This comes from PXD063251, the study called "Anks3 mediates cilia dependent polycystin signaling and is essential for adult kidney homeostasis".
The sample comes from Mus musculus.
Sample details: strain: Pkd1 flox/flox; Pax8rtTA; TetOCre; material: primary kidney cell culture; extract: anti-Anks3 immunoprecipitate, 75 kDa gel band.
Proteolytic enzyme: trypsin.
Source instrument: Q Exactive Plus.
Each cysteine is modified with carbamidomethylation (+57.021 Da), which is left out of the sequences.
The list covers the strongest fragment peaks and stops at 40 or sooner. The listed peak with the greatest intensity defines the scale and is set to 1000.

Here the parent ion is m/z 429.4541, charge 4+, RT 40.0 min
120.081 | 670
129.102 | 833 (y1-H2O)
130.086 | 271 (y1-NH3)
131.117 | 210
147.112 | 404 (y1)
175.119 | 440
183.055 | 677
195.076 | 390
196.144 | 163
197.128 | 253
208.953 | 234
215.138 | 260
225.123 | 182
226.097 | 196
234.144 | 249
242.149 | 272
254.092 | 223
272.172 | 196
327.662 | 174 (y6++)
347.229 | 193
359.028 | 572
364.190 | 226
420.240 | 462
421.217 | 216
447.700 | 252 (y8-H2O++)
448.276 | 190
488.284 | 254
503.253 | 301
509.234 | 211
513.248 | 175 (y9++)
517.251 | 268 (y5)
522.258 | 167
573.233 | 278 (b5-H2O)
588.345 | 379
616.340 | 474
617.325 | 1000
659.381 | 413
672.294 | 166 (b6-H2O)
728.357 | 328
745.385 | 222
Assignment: EM(ox)AKDVIEEHGPSEK
Match probability: 0.90
Mods: oxidation on M2 | Elemental formula: C71H115N19O28S | Calculated monoisotopic mass: 1713.7880 Da | Mass error: -0.4 ppm | Share of listed intensity explained: 22% | Bond coverage: 4 of 14 | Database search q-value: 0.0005 | Source protein: RNA-binding protein FXR1 (Fxr1, Q61584) | Species: Mus musculus | Residues the ladder does not order: E1-V6, I7-E9, G11-E14